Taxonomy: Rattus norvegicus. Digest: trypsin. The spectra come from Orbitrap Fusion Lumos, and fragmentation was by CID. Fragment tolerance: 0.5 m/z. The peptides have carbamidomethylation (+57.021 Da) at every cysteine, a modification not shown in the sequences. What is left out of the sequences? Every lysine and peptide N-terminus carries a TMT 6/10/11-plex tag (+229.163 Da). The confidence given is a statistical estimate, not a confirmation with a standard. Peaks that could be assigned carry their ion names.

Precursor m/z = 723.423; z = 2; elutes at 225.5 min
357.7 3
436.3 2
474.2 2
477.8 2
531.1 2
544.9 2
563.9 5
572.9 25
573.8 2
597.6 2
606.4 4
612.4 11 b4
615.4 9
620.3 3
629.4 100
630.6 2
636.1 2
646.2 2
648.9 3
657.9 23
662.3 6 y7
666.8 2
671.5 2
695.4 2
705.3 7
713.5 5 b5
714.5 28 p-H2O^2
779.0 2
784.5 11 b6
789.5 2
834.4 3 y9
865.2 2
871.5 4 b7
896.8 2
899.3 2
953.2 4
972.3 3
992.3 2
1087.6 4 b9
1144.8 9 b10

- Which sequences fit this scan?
  VALVTASTDGIGL, 99%

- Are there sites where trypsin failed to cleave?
  None were missed.

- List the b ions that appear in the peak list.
  b4, b5, b6, b7, b9 and b10.